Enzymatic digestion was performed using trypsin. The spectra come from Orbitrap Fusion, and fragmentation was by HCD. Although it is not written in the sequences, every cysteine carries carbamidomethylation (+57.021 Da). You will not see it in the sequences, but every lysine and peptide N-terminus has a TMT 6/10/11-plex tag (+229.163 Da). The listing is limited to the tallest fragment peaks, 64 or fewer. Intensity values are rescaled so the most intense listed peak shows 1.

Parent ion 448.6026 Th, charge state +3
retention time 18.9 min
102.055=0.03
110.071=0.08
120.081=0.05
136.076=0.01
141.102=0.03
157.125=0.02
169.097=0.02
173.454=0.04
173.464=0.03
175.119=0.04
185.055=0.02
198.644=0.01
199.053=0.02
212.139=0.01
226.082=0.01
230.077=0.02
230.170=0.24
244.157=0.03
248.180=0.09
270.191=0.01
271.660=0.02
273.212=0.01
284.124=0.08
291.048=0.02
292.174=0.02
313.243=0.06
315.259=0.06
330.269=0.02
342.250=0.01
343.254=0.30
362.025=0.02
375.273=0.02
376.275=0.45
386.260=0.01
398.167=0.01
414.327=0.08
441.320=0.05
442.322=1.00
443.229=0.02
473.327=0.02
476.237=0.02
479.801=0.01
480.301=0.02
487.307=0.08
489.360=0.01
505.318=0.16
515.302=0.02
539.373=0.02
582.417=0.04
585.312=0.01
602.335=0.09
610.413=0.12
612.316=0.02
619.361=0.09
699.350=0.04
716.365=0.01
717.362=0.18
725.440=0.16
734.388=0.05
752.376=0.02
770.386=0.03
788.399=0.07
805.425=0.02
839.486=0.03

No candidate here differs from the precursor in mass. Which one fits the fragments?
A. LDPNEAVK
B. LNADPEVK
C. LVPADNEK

LVPADNEK, candidate C.

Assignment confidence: 99%
Fragment ions:
376.275  y1
505.318  y2
619.361  y3
734.388  y4
805.425  y5
343.254  b1
442.322  b2
539.373  b3
610.413  b4
725.440  b5
839.486  b6
487.307  y2-H2O
244.157  y2-H2O++
602.335  y3-NH3
717.362  y4-NH3
788.399  y5-NH3
443.229  y6-NH3++
315.259  a1
414.327  a2
582.417  a4
141.102  PA-CO internal
169.097  PA internal
230.077  DN internal
284.124  PAD internal
398.167  PADN internal
102.055  imm(E)
230.170  tag ion